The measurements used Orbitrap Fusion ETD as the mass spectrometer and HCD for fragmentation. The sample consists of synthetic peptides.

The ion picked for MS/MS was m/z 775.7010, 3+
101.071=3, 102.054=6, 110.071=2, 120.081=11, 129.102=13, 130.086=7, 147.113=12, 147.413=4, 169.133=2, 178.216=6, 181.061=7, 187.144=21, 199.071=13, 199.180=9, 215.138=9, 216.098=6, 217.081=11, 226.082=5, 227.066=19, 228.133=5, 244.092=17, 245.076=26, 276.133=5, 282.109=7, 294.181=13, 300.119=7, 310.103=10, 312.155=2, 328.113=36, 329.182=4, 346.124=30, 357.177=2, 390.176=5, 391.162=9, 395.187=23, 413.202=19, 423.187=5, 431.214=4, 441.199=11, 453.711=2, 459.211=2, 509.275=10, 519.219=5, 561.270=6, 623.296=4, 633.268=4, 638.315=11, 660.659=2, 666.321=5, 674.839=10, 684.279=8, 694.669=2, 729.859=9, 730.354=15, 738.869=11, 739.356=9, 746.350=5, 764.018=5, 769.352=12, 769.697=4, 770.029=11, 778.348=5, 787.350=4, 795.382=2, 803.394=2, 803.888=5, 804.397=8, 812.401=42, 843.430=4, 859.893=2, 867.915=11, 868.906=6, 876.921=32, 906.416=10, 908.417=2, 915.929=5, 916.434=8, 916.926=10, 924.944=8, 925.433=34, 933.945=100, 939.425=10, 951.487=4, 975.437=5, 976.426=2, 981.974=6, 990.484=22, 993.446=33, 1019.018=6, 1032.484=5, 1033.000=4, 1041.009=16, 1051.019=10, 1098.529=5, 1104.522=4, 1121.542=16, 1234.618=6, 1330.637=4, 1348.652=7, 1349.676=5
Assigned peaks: 101.071 -> Q immonium | 102.054 -> a1 | 110.071 -> H immonium | 120.081 -> F immonium | 129.102 -> y1-H2O | 130.086 -> y1-NH3 | 147.113 -> y1 | 187.144 -> int(TI-CO) | 215.138 -> int(TI) | 216.098 -> int(NT) | 217.081 -> a2 | 226.082 -> int(NE-H2O) | 227.066 -> b2-H2O | 228.133 -> int(IN) | 244.092 -> int(NE) | 245.076 -> b2 | 276.133 -> int(FQ) | 294.181 -> y2 | 328.113 -> b3-H2O | 329.182 -> int(TIN) | 346.124 -> b3 | 357.177 -> int(INE) | 390.176 -> int(FQN) | 391.162 -> int(NEF) | 431.214 -> a4 | 441.199 -> b4-H2O | 453.711 -> y7++ | 459.211 -> b4 | 509.275 -> y4 | 519.219 -> int(NEFQ) | 561.270 -> y9++ | 638.315 -> y5 | 660.659 -> y16+++ | 666.321 -> y11-NH3++ | 674.839 -> y11++ | 684.279 -> b6-H2O | 729.859 -> y12-H2O++ | 730.354 -> y12-NH3++ | 738.869 -> y12++ | 769.352 -> y6 | 769.697 -> precursor-H2O+++ | 770.029 -> precursor-NH3+++ | 803.394 -> y13-H2O++ | 803.888 -> y13-NH3++ | 804.397 -> y13-NH3++ isotope | 812.401 -> y13++ | 867.915 -> y14-H2O++ | 876.921 -> y14++ | 906.416 -> y7 | 924.944 -> y15-H2O++ | 925.433 -> y15-NH3++ | 933.945 -> y15++ | 975.437 -> y8-H2O | 976.426 -> y8-NH3 | 981.974 -> y16-NH3++ | 990.484 -> y16++ | 993.446 -> y8 | 1041.009 -> y17++ | 1098.529 -> y18++ | 1104.522 -> y9-NH3 | 1121.542 -> y9 | 1234.618 -> y10
Assignment: EDTINEFQNLKSHMENTFK [99%]
Theoretical neutral mass: 2324.0743 Da
Explained intensity: 76%
Residues the ladder does not order: N16-T17